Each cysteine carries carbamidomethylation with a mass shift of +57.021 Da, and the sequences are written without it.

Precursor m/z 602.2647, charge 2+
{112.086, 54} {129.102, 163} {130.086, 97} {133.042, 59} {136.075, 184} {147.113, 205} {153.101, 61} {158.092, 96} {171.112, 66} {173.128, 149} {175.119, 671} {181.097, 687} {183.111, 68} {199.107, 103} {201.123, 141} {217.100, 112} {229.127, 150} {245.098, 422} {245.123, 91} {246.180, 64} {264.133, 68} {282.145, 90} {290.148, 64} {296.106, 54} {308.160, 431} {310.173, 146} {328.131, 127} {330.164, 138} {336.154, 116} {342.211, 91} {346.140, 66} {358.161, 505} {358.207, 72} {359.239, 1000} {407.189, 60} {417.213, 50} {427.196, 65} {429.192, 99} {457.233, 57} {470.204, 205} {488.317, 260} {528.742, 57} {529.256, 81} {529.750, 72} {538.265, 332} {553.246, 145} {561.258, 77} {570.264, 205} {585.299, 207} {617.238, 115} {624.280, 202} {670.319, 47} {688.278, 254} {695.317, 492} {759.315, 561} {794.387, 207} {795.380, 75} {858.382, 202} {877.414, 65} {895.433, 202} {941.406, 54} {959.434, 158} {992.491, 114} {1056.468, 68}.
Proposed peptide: M(+15.99)PTVAAM(+15.99)CYK (prob. 0.99)
Mods: oxidation on M1 and oxidation on M7
Molecular formula: C50H82N12O16S3
Error: +1.2 ppm
Explained intensity: 49%
Bonds covered: 9 of 9
Measured neutral mass: 1202.515 Da
Ion assignments:
{112.086, 54}[?] {129.102, 163}[y1-H2O] {130.086, 97}[y1-NH3] {133.042, 59}[Imm-C(cam)] {136.075, 184}[Imm-Y] {147.113, 205}[y1] {153.101, 61}[?] {158.092, 96}[?] {171.112, 66}[?] {173.128, 149}[?] {175.119, 671}[?] {181.097, 687}[b2-CH4SO] {183.111, 68}[?] {199.107, 103}[?] {201.123, 141}[?] {217.100, 112}[a2] {229.127, 150}[?] {245.098, 422}[b2] {245.123, 91}[?] {246.180, 64}[?] {264.133, 68}[?] {282.145, 90}[b3-CH4SO] {290.148, 64}[?] {296.106, 54}[?] {308.160, 431}[?] {310.173, 146}[y2] {328.131, 127}[b3-H2O] {330.164, 138}[?] {336.154, 116}[?] {342.211, 91}[?] {346.140, 66}[b3] {358.161, 505}[?] {358.207, 72}[?] {359.239, 1000}[?] {407.189, 60}[?] {417.213, 50}[?] {427.196, 65}[b4-H2O] {429.192, 99}[?] {457.233, 57}[?] {470.204, 205}[y3] {488.317, 260}[?] {528.742, 57}[y9++] {529.256, 81}[?] {529.750, 72}[?] {538.265, 332}[?] {553.246, 145}[y4-CH4SO] {561.258, 77}[?] {570.264, 205}[prec-CH4SO++] {585.299, 207}[?] {617.238, 115}[y4] {624.280, 202}[y5-CH4SO] {670.319, 47}[b7-CH4SO] {688.278, 254}[y5] {695.317, 492}[y6-CH4SO] {759.315, 561}[y6] {794.387, 207}[y7-CH4SO] {795.380, 75}[?] {858.382, 202}[y7] {877.414, 65}[?] {895.433, 202}[y8-CH4SO] {941.406, 54}[y8-H2O] {959.434, 158}[y8] {992.491, 114}[?] {1056.468, 68}[y9].

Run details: The protease here was trypsin. For these measurements the instrument was Q Exactive and fragmentation was done by HCD.